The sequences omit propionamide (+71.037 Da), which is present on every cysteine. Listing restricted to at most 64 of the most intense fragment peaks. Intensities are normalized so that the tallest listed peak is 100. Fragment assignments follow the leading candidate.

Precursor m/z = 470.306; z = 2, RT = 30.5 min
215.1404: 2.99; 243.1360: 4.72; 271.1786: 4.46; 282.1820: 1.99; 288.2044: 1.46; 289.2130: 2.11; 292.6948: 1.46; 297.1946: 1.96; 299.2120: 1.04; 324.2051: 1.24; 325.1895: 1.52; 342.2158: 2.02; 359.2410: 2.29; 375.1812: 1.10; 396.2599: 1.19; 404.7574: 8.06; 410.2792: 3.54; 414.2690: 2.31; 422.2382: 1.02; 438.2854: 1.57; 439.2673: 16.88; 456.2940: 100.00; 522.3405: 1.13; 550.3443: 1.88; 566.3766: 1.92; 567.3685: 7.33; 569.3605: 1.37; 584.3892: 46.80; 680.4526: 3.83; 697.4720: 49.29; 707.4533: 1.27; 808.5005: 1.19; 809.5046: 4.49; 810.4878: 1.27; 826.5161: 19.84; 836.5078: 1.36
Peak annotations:
y2+ +IR 288.2044
y3+ +A 359.2410
y4+ +P 456.2940
y5+ +K 584.3892
y5++ 292.6948
y6+ +I 697.4720
y7+ +E 826.5161
b2+ +LE 243.1360
y2-NH3+ 271.1786
y3-NH3+ 342.2158
y4-H2O+ 438.2854
y4-NH3+ 439.2673
y5-NH3+ 567.3685
y6-NH3+ 680.4526
y7-H2O+ 808.5005
y7-H2O++ 404.7574
b5-H2O++ 282.1820
a2+ 215.1404
internal KPA 297.1946
internal IKPA 410.2792
Peptide call: LEIKPAIR (99%)
Matched intensity: 91%
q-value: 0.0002
Cleavage: one end was not made by the enzyme
Stretches of unproven order: I7-R8

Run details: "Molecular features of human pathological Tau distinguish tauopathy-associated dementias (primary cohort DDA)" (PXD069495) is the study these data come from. The sample material stems from Homo sapiens. The sample: material: cerebral cortex; clinical group: Alzheimer disease; extract: sarkosyl-insoluble fraction. Enzyme: trypsin. Measurements were performed with timsTOF Pro as the instrument.